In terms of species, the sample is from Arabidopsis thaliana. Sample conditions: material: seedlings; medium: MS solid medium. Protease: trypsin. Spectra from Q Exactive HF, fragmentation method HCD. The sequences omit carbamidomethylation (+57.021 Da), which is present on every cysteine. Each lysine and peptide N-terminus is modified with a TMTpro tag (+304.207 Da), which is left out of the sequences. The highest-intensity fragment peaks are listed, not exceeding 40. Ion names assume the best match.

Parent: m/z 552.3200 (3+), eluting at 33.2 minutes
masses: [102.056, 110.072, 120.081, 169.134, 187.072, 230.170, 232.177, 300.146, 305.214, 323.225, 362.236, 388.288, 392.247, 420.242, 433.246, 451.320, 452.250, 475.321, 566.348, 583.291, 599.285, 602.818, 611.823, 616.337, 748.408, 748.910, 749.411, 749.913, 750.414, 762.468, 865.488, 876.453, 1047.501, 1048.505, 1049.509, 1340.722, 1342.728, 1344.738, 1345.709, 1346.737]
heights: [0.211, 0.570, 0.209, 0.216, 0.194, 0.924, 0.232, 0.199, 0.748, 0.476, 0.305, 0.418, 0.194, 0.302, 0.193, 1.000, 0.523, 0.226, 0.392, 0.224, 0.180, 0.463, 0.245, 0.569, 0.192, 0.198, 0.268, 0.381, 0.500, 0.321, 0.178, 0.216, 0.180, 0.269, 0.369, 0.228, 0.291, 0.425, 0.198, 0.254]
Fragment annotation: 451.320 y1+; 566.348 y2+; 762.468 y4+; 420.242 b1+; 602.818 b8++; 616.337 b3-NH3+; 876.453 b5-NH3+; 392.247 a1+; 305.214 cleaved tag
Matches:
* DRGPYPVDK (99%)
Modified residues: only the fixed ones
Calculated mass: 1653.9336 Da
Matched intensity: 31%
Bond coverage: 4 of 8
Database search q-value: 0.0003
Order taken from the database: R2-Y5, P6-V7